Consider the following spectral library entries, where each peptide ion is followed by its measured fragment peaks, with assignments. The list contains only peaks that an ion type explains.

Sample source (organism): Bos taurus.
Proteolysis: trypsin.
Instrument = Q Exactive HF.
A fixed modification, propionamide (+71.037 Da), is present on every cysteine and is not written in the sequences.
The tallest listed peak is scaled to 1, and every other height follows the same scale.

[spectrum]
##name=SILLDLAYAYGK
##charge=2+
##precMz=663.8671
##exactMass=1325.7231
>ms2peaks
129.10=0.57 "y1-H2O" | 130.09=0.21 "y1-NH3" |
136.08=0.89 "immonium Y" | 147.11=0.33 "y1" |
173.13=0.98 "a2" | 201.12=1.00 "b2" |
204.14=0.15 "y2" | 314.21=0.36 "b3" |
342.20=0.13 "int LLD" | 367.20=0.27 "y3" |
438.23=0.18 "y4" | 601.30=0.24 "y5" |
785.42=0.14 "y7" | 900.45=0.37 "y8" |
1013.54=0.24 "y9" | 1126.61=0.24 "y10"
Match confidence: 99%

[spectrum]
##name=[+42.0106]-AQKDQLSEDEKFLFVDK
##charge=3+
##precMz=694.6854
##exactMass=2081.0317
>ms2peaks
147.11=1.00 "y1" | 242.11=0.50 "b2" |
262.14=0.96 "y2" | 361.21=0.57 "y3" |
613.30=0.58 "b5" | 726.37=0.42 "b6" |
920.97=0.52 "y15²⁺" | 1057.48=0.53 "b9" |
1140.57=0.65 "y9"
Match confidence: 99%